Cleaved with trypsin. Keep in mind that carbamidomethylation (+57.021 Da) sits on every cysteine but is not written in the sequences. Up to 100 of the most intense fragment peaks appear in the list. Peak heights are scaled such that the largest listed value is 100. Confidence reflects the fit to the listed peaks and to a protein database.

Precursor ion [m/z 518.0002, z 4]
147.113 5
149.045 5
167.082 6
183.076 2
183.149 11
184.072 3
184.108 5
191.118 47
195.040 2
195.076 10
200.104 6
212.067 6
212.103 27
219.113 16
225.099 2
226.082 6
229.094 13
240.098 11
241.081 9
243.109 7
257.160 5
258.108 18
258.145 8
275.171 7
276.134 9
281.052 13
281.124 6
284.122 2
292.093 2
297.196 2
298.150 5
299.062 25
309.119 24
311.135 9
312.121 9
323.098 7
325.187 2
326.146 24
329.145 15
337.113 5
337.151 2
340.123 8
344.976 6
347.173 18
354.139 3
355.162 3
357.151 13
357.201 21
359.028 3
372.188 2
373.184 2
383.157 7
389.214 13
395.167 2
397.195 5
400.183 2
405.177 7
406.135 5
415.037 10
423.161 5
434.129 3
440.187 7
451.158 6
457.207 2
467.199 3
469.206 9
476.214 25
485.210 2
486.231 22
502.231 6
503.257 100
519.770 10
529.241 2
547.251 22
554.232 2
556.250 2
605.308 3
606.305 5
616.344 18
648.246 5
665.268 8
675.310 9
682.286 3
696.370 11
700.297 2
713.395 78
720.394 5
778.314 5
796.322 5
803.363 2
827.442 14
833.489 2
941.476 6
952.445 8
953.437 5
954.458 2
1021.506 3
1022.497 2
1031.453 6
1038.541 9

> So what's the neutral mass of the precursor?
Multiplying (m/z − 1.00728) by 4 gives a neutral mass of 2067.972 Da.

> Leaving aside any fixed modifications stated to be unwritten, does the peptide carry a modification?
No, there is none to report.

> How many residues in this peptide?
The peptide is 18 residues long.

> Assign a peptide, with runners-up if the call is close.
AFQEAQQNNPNNPINNQK
Estimated confidence: confident, 99%

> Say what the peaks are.
147.11 (y1) | 275.17 (y2) | 389.21 (y3) | 503.26 (y4) | 616.34 (y5) | 713.40 (y6) | 357.20 (y6^2+) | 827.44 (y7) | 941.48 (y8) | 1038.54 (y9) | 519.77 (y9^2+) | 219.11 (b2) | 347.17 (b3) | 476.21 (b4) | 547.25 (b5) | 675.31 (b6) | 803.36 (b7) | 1031.45 (b9) | 257.16 (y2-H2O) | 258.15 (y2-NH3) | 372.19 (y3-NH3) | 486.23 (y4-NH3) | 696.37 (y6-NH3) | 1021.51 (y9-NH3) | 529.24 (b5-H2O) | 191.12 (a2) | 184.11 (internal NP-CO) | 200.10 (internal AQ) | 212.10 (internal NP) | 229.09 (internal NN) | 240.10 (internal QE-H2O) | 243.11 (internal QN) | 258.11 (internal QE) | 276.13 (internal FQ) | 311.14 (internal QEA-H2O) | 325.19 (internal NPI) | 326.15 (internal NNP) | 329.15 (internal QEA) | 357.15 (internal QNN) | 405.18 (internal FQE) | 440.19 (internal NNPN) | 457.21 (internal QEAQ) | 485.21 (internal QQNN)

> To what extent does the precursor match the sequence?
m/z calculated: 518.0003. Resulting error: -0.3 ppm.